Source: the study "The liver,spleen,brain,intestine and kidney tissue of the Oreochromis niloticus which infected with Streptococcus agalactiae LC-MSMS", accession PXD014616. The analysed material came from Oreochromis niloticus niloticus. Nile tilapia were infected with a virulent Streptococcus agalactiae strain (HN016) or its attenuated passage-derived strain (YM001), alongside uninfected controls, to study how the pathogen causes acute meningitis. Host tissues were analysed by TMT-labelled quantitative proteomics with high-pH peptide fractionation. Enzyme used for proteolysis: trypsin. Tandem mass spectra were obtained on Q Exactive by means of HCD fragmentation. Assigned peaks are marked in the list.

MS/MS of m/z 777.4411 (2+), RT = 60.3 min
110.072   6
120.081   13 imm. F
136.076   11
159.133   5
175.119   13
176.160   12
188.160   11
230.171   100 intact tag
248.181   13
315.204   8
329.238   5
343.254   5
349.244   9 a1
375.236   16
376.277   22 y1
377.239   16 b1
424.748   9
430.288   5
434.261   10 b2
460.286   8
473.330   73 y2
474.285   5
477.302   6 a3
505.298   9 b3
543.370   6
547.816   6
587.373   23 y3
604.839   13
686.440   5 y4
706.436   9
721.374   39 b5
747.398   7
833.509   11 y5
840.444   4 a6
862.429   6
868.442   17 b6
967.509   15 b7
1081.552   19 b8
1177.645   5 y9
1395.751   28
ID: (+229.16)-FGATDFVNPK(+229.16)
How sure: 99%
Modified residues: a TMT 6/10/11-plex tag on the N-terminus and a TMT 6/10/11-plex tag on K10 | Precursor mass error: +1.4 ppm | Explained intensity: 66% | Protein match: Alcohol dehydrogenase 8b (LOC100702802, A0A669DET4) | Residues: 269-278 | Protein's organism: Oreochromis niloticus | Observed mass: 1552.868 Da | Specificity: one end was not made by the enzyme